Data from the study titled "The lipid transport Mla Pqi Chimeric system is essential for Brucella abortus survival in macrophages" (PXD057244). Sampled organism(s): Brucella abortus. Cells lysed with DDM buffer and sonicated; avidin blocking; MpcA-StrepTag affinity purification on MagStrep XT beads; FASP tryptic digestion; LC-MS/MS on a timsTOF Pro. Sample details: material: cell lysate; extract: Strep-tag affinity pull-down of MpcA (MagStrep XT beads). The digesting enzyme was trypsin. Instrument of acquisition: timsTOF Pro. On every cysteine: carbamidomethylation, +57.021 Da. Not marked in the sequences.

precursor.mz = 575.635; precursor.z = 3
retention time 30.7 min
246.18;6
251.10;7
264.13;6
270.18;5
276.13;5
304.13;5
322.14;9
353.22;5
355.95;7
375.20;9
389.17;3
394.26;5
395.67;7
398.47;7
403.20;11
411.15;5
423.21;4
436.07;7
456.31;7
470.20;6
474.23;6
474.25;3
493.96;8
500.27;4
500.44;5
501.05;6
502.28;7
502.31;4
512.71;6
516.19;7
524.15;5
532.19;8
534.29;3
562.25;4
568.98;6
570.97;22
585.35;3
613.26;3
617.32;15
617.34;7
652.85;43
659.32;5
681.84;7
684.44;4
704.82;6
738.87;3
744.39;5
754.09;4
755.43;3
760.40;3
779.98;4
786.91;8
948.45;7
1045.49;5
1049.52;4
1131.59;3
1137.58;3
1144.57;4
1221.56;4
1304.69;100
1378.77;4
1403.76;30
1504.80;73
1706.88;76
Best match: GYTVAVYDRDEPVLK [90%]
Observed mass: 1723.883 Da
Order not fixed by the main ion series: G1-Y2, V6-E11, P12-K15
Ion assignments:
ion	m/z
y(4)	456.31
y(10)^2+	617.32
y(11)	1304.69
y(11)^2+	652.85
y(12)	1403.76
y(13)	1504.80
b(3)	322.14
y(13)-NH3^2+	744.39
b(3)-H2O	304.13
b(4)-H2O	403.20
b(5)-H2O	474.23
b(10)-NH3^2+	562.25
internal VAV	270.18